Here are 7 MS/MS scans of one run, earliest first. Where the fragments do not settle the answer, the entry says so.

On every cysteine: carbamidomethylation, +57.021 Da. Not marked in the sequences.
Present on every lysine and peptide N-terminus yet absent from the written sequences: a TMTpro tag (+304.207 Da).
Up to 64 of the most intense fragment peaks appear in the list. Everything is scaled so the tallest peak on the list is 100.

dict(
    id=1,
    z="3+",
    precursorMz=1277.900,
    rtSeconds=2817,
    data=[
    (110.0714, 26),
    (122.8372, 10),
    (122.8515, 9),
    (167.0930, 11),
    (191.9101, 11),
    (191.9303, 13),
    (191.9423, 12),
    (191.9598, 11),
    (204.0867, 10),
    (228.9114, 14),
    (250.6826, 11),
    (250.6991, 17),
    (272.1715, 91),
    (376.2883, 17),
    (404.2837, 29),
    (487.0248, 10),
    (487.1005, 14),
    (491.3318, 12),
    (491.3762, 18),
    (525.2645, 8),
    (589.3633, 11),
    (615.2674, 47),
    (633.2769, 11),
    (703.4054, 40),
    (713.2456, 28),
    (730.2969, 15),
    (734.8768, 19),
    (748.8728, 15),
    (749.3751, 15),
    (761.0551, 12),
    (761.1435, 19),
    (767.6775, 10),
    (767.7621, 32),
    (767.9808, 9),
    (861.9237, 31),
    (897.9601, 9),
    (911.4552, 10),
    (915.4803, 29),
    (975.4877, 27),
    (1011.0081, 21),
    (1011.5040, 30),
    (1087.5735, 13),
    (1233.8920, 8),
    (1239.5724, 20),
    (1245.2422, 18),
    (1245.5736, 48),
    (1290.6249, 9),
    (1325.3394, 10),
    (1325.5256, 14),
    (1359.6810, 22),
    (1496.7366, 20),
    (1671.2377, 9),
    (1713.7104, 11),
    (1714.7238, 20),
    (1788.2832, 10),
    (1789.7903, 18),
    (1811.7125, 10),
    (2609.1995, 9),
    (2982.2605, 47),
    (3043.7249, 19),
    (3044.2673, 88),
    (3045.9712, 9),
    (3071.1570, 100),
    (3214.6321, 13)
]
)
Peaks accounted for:
- 110.0714: H immonium
- 272.1715: y2
- 376.2883: a1
- 404.2837: b1
- 525.2645: internal PEVQA
- 589.3633: b3
- 615.2674: y6-H3PO4
- 703.4054: b4
- 713.2456: y6
- 730.2969: y7-H3PO4
- 748.8728: b12++
- 749.3751: b12++ 13C
- 861.9237: b14++
- 911.4552: b15++
- 915.4803: b6
- 975.4877: b16++
- 1011.0081: b17++
- 1011.5040: b17++ 13C
- 1087.5735: b8
- 1245.2422: p-H3PO4+++
- 1245.5736: p-H3PO4+++ 13C
- 1359.6810: b11
- 1496.7366: b12
- 1713.7104: y17-H3PO4
- 1714.7238: y33++
- 1811.7125: y17
Peptide call: VGQNPDTASQGHPEVQAPSQTGSPEAEN[+0.9840]GCGS[+79.9663]PR
Assignment confidence: high, 90%
Observed mass: 3830.678 Da

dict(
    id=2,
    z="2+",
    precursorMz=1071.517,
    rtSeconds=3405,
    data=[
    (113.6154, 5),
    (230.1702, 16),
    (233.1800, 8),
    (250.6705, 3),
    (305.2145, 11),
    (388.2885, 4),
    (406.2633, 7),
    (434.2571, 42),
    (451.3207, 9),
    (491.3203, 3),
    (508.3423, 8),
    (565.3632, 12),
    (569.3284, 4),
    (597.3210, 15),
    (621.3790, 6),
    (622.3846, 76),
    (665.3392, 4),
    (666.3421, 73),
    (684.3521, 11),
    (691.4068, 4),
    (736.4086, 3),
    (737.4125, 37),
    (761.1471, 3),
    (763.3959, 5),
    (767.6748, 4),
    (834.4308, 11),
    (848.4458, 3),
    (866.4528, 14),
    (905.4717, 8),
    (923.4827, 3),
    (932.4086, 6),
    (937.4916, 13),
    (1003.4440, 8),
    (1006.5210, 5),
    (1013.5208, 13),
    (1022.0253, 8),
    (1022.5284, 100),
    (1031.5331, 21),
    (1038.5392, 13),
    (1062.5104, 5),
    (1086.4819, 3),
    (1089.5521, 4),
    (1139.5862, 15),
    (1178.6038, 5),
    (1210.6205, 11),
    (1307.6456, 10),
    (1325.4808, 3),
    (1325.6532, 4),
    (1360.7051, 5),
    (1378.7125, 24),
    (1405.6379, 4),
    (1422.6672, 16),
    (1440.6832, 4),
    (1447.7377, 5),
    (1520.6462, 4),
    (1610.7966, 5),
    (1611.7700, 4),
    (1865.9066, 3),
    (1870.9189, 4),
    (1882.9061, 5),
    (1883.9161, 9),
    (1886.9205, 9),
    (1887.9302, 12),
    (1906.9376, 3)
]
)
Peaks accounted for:
- 305.2145: tag ion
- 406.2633: a1
- 434.2571: b1
- 451.3207: y1
- 491.3203: y2-NH3
- 508.3423: y2
- 565.3632: y3
- 569.3284: a2
- 597.3210: b2
- 622.3846: y4
- 666.3421: b3-H2O
- 684.3521: b3
- 737.4125: y5
- 763.3959: b4-H2O
- 834.4308: b5-H2O
- 848.4458: y6-H2O
- 866.4528: y6
- 905.4717: b6-H2O
- 923.4827: b6
- 937.4916: y7
- 1006.5210: b7-H3PO4
- 1022.5284: p-H3PO4++
- 1038.5392: y8
- 1062.5104: p-H2O++
- 1086.4819: b7-H2O
- 1178.6038: b9-H3PO4
- 1307.6456: b10-H3PO4
- 1360.7051: y12-H3PO4
- 1422.6672: b11-H3PO4
- 1447.7377: y13-H3PO4
- 1520.6462: b11
- 1610.7966: y14-H3PO4
Peptide call: EYSPAAT[+79.9663]TAEN[+0.9840]GGGK
Assignment confidence: high, 90%
Observed mass: 2141.019 Da

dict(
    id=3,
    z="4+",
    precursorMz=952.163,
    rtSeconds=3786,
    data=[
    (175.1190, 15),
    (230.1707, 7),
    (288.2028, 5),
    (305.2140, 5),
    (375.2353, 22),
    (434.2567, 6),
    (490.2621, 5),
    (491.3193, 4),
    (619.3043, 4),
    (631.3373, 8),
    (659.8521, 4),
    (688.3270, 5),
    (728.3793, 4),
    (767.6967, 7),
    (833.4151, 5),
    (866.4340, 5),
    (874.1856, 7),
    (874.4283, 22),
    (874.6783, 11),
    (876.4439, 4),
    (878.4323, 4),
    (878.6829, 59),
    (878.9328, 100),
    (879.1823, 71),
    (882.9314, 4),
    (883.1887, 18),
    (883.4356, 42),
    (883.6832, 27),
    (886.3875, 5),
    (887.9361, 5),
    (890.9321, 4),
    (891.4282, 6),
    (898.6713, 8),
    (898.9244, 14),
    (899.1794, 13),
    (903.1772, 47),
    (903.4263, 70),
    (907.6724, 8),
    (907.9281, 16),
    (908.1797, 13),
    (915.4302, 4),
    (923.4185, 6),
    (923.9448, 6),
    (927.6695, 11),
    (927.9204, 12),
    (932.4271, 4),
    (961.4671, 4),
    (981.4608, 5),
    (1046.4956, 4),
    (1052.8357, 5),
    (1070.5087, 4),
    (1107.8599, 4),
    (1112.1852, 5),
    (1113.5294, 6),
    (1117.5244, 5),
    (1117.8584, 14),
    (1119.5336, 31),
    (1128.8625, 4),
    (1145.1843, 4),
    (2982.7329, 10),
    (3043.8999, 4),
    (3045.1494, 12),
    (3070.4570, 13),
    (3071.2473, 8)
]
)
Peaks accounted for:
- 175.1190: y1
- 288.2028: y2
- 305.2140: tag ion
- 375.2353: y3
- 434.2567: b1
- 490.2621: y4
- 619.3043: y5
- 631.3373: b3-H3PO4
- 688.3270: y6-H3PO4
- 833.4151: b10-H3PO4++
- 874.4283: b6-H3PO4
- 890.9321: b11-H3PO4++
- 891.4282: b11-H3PO4++ 13C
- 915.4302: y12-H3PO4++
- 927.6695: p-H3PO4++++
- 927.9204: p-H3PO4++++ 13C
Peptide call: EQS[+79.9663]GGEEKDDDEFHKS[+79.9663]ES[+79.9663]EDSIR
Assignment confidence: high, 85%
Next best: another sequence or form, very low, 15%
Observed mass: 3804.623 Da

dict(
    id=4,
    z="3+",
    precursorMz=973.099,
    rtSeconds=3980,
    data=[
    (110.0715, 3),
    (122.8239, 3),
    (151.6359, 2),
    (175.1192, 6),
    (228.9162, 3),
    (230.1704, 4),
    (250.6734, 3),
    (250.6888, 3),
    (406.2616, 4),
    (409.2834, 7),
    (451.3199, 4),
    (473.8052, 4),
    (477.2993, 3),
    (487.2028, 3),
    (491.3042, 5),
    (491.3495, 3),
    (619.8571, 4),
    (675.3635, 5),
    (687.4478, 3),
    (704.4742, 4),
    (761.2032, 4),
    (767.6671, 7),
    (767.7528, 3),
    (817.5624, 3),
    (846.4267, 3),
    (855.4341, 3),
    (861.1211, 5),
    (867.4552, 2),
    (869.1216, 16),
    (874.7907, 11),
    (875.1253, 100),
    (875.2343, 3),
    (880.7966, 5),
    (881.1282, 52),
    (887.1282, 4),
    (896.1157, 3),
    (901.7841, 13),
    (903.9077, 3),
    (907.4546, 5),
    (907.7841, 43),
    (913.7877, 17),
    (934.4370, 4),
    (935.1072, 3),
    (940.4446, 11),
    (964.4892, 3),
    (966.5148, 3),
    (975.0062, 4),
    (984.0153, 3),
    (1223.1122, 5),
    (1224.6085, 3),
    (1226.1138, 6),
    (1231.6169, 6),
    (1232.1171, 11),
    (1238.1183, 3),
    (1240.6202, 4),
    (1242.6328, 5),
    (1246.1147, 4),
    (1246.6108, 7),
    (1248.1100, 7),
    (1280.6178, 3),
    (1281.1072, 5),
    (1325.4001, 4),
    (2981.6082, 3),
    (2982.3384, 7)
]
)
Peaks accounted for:
- 175.1192: y1
- 406.2616: b1
- 409.2834: y4++
- 473.8052: y5++
- 477.2993: b2
- 619.8571: y7++
- 675.3635: b4-H3PO4
- 687.4478: y3-NH3
- 704.4742: y3
- 817.5624: y4
- 855.4341: y12-H3PO4++
- 940.4446: p-H3PO4+++
Peptide call: TAS[+79.9663]ET[+79.9663]RS[+79.9663]EGSEYEEIPKR
Assignment confidence: very low, 35%
Next best: TAS[+79.9663]ET[+79.9663]RSEGS[+79.9663]EYEEIPKR, very low, 30%; TAS[+79.9663]ETRS[+79.9663]EGS[+79.9663]EYEEIPKR, very low, 15%; TASET[+79.9663]RS[+79.9663]EGS[+79.9663]EYEEIPKR, very low, 5%; another sequence or form, very low, 15%
Observed mass: 2916.275 Da

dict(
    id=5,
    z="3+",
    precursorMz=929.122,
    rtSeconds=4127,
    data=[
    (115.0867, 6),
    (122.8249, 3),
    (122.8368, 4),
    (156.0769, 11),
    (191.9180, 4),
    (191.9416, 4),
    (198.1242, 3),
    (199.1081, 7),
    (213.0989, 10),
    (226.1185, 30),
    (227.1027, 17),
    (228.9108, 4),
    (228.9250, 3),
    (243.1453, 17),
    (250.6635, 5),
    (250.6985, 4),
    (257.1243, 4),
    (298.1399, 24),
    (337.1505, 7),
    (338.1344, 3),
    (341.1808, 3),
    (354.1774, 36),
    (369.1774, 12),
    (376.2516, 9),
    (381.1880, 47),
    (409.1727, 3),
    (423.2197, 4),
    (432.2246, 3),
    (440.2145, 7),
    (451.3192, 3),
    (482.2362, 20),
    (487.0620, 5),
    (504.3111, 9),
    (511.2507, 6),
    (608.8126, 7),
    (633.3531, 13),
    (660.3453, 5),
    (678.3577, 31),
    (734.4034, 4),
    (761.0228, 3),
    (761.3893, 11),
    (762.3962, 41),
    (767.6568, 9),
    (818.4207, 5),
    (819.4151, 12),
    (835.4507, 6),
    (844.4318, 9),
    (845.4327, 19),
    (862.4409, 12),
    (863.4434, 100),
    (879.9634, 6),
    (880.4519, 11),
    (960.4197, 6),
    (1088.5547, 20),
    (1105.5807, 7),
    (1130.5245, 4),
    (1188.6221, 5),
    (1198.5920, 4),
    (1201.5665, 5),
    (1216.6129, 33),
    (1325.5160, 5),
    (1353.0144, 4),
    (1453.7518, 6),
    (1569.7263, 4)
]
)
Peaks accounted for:
- 156.0769: y1
- 198.1242: internal PQ-CO
- 199.1081: internal TP
- 213.0989: y2
- 226.1185: internal PQ
- 227.1027: internal PE
- 257.1243: internal QQ
- 298.1399: internal PEA
- 354.1774: internal PQQ
- 369.1774: internal PEAA
- 376.2516: b1
- 381.1880: y4
- 440.2145: internal PEAAA
- 482.2362: y5
- 504.3111: b2
- 511.2507: internal PEAAAA
- 633.3531: b3
- 660.3453: y7-H2O
- 678.3577: y7
- 734.4034: a4
- 761.3893: y8-H3PO4
- 762.3962: b4
- 835.4507: a5
- 845.4327: b5-H2O
- 862.4409: y9-H3PO4
- 863.4434: b5
- 960.4197: y9
- 1088.5547: b7
- 1130.5245: y11
- 1188.6221: a8
- 1201.5665: y12
- 1216.6129: b8
- 1569.7263: y16
Peptide call: AQEETPQQPEAAAAVTT[+79.9663]PVTPAGH
Assignment confidence: high, 95%
Observed mass: 2784.344 Da

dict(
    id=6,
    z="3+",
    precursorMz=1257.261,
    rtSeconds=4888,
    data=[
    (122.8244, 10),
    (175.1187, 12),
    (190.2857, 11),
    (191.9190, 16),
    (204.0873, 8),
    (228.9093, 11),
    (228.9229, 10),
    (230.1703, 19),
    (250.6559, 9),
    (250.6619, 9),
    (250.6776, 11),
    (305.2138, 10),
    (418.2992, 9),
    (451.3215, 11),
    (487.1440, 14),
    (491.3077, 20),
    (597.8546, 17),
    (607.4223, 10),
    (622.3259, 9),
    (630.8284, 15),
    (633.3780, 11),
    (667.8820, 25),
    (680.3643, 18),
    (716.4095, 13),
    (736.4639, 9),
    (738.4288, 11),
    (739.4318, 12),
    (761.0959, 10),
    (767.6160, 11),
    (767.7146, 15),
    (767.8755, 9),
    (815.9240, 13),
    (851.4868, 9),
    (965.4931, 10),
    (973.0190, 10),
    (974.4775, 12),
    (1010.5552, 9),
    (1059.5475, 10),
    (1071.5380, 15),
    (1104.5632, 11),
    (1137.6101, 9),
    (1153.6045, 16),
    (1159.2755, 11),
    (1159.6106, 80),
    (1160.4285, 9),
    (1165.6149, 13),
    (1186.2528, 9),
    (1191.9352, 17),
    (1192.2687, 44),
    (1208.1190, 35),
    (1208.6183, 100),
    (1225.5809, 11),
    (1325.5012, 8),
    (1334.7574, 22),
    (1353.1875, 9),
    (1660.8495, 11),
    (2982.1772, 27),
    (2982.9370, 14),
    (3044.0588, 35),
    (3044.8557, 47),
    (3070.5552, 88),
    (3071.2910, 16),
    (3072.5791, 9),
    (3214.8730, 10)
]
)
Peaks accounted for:
- 175.1187: y1
- 305.2138: tag ion
- 597.8546: b5++
- 607.4223: y2
- 633.3780: b6++
- 667.8820: b7-H3PO4++
- 716.4095: b8-H3PO4++
- 736.4639: y3
- 851.4868: y4
- 973.0190: b13-H3PO4++
- 1334.7574: b7-H3PO4
Peptide call: KEEQAAS[+79.9663]PVAEDVGDVGVS[+79.9663]S[+79.9663]DDEKR
Assignment confidence: high, 90%
Observed mass: 3768.761 Da

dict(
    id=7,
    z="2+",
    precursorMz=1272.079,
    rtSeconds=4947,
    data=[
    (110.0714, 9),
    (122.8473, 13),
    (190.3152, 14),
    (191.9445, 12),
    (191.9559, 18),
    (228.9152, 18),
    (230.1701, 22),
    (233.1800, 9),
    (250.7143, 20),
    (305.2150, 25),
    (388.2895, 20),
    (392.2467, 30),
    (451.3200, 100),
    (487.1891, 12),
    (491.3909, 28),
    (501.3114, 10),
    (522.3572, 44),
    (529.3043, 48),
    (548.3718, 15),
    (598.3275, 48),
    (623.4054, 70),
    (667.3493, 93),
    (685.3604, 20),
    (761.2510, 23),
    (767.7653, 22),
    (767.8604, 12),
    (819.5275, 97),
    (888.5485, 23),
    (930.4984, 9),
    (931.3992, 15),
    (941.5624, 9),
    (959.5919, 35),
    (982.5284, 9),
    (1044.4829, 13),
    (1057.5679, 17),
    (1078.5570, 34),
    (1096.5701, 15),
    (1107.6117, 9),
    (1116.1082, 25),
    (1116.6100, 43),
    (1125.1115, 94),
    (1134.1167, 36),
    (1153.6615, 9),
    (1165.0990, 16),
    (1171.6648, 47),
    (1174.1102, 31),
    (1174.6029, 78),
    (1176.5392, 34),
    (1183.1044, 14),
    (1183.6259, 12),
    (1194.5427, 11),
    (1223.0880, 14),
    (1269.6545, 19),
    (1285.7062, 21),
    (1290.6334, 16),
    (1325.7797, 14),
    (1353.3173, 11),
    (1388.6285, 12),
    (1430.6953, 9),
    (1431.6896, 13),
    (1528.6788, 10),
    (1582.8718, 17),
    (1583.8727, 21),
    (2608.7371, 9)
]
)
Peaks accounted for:
- 110.0714: H immonium
- 305.2150: tag ion
- 392.2467: b1
- 451.3200: y1
- 501.3114: a2
- 522.3572: y2
- 529.3043: b2
- 598.3275: b3-H2O
- 623.4054: y3
- 685.3604: b4-H3PO4
- 819.5275: y5
- 888.5485: y6-H3PO4
- 959.5919: y7-H3PO4
- 1057.5679: y7
- 1171.6648: y9-H3PO4
- 1176.5392: b8-H3PO4
- 1223.0880: p-H3PO4++
- 1285.7062: y10-H3PO4
- 1388.6285: b10-H3PO4
Peptide call: SHSS[+79.9663]PS[+79.9663]LNPDAS[+79.9663]PVTAK
Assignment confidence: very low, 35%
Next best: SHS[+79.9663]S[+79.9663]PSLNPDAS[+79.9663]PVTAK, very low, 30%; SHS[+79.9663]SPS[+79.9663]LNPDAS[+79.9663]PVTAK, very low, 30%
Observed mass: 2542.143 Da

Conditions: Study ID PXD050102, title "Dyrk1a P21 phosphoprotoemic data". This one is from Mus musculus. Sample details: material: whole brain; time: postnatal day 21; extract: phosphopeptide immunoaffinity enrichment. The digestion used trypsin. Acquired on Orbitrap Fusion with HCD.